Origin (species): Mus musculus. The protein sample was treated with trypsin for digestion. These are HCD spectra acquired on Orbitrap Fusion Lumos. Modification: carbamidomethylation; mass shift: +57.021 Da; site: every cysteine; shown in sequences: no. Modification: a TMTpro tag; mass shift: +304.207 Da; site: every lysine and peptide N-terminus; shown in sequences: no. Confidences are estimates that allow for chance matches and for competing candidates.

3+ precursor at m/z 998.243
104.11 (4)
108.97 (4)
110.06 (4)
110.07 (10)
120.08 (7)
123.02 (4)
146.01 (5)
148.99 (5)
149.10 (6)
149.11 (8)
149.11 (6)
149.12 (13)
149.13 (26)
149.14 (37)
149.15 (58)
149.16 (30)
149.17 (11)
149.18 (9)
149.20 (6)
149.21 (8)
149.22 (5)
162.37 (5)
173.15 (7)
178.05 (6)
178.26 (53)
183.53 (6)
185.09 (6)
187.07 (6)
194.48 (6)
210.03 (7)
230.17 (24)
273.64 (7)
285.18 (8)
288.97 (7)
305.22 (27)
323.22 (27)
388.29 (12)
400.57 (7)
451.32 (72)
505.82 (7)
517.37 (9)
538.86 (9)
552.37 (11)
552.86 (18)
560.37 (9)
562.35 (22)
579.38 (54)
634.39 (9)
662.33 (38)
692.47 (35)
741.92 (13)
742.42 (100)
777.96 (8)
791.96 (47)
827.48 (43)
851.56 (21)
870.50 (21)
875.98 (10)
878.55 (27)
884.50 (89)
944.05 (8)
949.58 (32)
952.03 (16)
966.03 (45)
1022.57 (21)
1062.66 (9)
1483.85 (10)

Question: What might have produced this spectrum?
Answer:
  NKPGVYTDVANYLAWIQK: 99%

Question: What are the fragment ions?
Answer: tag ion (305.22), y1 (451.32), b5²⁺ (552.86), y2-NH3 (562.35), y2 (579.38), b6²⁺ (634.39), y3 (692.47), b8²⁺ (742.42), b9²⁺ (791.96), b10²⁺ (827.48), b2 (851.56), b11-NH3²⁺ (875.98), y4 (878.55), b11²⁺ (884.50), y5 (949.58), b12²⁺ (966.03), b13²⁺ (1022.57), y6 (1062.66), b8 (1483.85)

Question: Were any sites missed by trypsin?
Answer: There are none.

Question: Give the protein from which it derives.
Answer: Coagulation factor XII (F12, Q80YC5), residues 576 to 593.